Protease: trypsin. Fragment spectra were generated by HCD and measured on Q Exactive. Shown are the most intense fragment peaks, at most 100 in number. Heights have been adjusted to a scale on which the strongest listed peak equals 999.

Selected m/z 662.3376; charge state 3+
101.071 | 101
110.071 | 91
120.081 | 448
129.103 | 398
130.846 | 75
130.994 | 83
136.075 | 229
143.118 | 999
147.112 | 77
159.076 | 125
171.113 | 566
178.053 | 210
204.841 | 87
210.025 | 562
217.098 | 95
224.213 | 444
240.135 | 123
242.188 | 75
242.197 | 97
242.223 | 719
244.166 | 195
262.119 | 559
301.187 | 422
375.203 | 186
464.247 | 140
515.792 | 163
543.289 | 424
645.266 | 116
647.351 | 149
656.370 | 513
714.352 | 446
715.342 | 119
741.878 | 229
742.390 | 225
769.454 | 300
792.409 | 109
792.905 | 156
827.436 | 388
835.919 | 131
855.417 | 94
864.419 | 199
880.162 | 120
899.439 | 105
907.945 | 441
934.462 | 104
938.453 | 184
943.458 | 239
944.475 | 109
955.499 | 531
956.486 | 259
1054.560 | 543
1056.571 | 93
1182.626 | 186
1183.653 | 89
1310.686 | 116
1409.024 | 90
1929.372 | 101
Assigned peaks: y1 147.11; y2 244.17; y3 301.19; y4 464.25; y6 714.35; y7 827.44; y8 955.50; y9 1054.56; y11 1310.69; y13++ 741.88; y14++ 792.41; y15++ 835.92; y16++ 864.42; y17++ 907.95; y18++ 943.46; b2 171.11; y1-H2O 129.10; y8-NH3 938.45; y11-NH3++ 647.35; y16-H2O++ 855.42; y17-NH3++ 899.44; y18-H2O++ 934.46; b3-H2O 240.14; a2 143.12; internal AS 159.08; imm. Q 101.07; imm. Y 136.08; y14++ isotope 792.91
Suggested sequence: VASGSTGDQKVQISYYGPK, probability 0.99
PTMs: none; Formula: C87H137N23O30; Backbone bonds with an ion: 15 of 18; From protein: Protein-arginine deiminase type-4 (PADI4, Q9UM07); Location: 82-100; Organism: Homo sapiens; Observed mass: 1983.991 Da; Order not fixed by the main ion series: G7-D8, Q9-K10, S14-Y15